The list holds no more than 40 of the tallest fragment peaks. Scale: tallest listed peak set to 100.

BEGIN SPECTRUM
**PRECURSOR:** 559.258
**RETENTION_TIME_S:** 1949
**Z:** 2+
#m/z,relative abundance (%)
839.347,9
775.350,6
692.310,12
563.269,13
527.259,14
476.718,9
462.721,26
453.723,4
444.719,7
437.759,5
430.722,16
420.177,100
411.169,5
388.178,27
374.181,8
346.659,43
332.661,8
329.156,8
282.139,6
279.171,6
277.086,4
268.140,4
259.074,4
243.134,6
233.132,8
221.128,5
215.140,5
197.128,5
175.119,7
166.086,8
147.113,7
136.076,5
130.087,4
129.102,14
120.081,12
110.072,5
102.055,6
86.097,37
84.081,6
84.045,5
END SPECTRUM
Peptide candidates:
  GDRPHEM(+15.99)IF, confident
Modifications: oxidation on M7
Cleavages seen: 5 of 8
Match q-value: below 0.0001
From protein: 60S ribosomal protein L6 (Esi_0055_0025, D7G468)
Species: Ectocarpus siliculosus
Observed mass: 1116.501 Da
Stretches of unproven order: G1-R3, P4-H5
Assignments: 84.045 [immonium E-H2O]; 86.097 [immonium L/I]; 102.055 [immonium E]; 110.072 [immonium H]; 120.081 [immonium F]; 166.086 [y1]; 259.074 [EM(+15.99)-H2O internal]; 277.086 [EM(+15.99) internal]; 279.171 [y2]; 282.139 [b5^2+]; 329.156 [b3]; 346.659 [b6^2+]; 411.169 [b7-H2O^2+]; 420.177 [b7^2+]; 476.718 [b8^2+]; 527.259 [parent-CH4SO^2+]; 563.269 [b5]; 692.310 [b6]; 775.350 [b7-CH4SO]; 839.347 [b7]

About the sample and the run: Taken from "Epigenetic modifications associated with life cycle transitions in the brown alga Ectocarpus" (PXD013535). The sample was taken from Ectocarpus siliculosus. The sample: strain: Ec32; material: histones from isolated nuclei; extract: acid-extracted histones, SDS-PAGE gel band, protease digest. The protein sample was treated with trypsin for digestion. The fragmentation method was HCD, and the measurements were made on Q Exactive HF-X.